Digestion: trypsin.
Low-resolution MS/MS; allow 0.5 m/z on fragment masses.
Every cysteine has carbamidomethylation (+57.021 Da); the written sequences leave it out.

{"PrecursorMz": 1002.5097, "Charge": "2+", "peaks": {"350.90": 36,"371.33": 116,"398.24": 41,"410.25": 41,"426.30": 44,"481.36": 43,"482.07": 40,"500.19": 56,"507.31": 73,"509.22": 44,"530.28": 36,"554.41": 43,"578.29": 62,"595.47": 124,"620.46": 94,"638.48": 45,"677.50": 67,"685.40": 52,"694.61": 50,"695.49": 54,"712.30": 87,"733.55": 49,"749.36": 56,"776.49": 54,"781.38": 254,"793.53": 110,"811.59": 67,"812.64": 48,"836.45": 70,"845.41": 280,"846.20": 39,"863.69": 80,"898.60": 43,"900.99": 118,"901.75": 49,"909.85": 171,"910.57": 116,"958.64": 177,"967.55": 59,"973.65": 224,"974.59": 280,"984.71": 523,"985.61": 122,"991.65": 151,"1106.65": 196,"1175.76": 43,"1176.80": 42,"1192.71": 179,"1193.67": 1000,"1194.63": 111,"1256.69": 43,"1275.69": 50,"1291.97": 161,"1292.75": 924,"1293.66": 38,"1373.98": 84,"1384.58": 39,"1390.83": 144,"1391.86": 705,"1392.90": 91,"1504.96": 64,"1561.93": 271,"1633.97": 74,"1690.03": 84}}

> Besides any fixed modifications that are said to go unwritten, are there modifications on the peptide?
Yes - a heavy SILAC label on K16 and a heavy SILAC label on R19.

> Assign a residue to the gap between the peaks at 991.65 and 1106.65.
The residue matching the gap of 115.00 is aspartate (D), residue mass 115.03.

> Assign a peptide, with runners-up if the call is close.
1) GQEGAGIVVSDQNELK(+8.01)GER(+10.01) (prob. 99%)

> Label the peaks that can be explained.
371.33	y3
507.31	y4
620.46	y5
863.69	y7
991.65	y8
1106.65	y9
1193.67	y10
1292.75	y11
1391.86	y12
1504.96	y13
1561.93	y14
781.38	y14^2
1690.03	y16
500.19	b6
712.30	b8
811.59	b9
898.60	b10
1384.58	b14
1633.97	b16
973.65	y8-H2O
1175.76	y10-H2O
1275.69	y11-NH3
426.30	b5-NH3
595.47	b7-H2O
695.49	b8-NH3
793.53	b9-H2O
845.41	y16^2 or y7-H2O
1194.63	y10 iso1
1293.66	y11 iso1
1392.90	y12 iso1

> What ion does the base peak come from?
Ion: y10. m/z: 1193.67. Corresponds to the last 10 residues (SDQNELKGER), charge 1+.